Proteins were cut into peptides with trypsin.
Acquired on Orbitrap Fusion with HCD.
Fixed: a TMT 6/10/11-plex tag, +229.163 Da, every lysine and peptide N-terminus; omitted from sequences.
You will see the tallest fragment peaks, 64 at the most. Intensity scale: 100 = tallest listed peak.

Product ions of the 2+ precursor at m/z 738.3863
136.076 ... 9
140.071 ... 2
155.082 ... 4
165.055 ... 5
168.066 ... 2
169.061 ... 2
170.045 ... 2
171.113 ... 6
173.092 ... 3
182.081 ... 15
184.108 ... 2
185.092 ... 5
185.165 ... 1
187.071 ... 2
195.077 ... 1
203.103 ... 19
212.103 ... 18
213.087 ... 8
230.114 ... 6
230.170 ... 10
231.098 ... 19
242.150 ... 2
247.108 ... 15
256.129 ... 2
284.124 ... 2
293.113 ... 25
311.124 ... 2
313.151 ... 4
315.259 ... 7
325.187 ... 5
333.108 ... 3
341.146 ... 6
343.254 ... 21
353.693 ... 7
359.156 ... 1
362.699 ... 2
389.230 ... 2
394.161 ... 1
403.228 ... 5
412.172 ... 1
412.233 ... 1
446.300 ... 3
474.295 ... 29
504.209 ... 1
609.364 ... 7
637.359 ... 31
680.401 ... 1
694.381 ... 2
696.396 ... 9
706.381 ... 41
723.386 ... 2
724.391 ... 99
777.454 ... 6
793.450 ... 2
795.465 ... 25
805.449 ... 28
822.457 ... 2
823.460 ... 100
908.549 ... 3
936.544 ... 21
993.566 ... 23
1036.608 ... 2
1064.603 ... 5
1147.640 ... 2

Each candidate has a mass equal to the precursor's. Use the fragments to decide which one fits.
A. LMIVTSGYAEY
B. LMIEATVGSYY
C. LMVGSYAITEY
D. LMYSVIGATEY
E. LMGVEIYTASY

D, sequence LMYSVIGATEY. b and y ions that find a matching peak: 4 for A, 3 for B, 6 for C, 11 for D and 3 for E.

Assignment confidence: 0.99
Peak labels: y1 +Y (182.081), y2 +E (311.124), y3 +T (412.172), b1 +L (343.254), b2 +M (474.295), b3 +Y (637.359), b4 +S (724.391), b5 +V (823.460), b6 +I (936.544), b7 +G (993.566), b8 +A (1064.603), y2-H2O (293.113), y3-H2O (394.161), b4-H2O (706.381), b5-H2O (805.449), b9-H2O (1147.640), a1 (315.259), a2 (446.300), a3 (609.364), a4 (696.396), a5 (795.465), a6 (908.549), a8 (1036.608), int(AT-H2O) (155.082), int(IG) (171.113), int(AT) (173.092), int(TE-CO) (203.103), int(GAT-H2O) (212.103), int(TE-H2O) (213.087), int(GAT) (230.114), int(TE) (231.098), int(IGA) (242.150), int(GATE) (359.156), Y immonium (136.076), cleaved tag (230.170)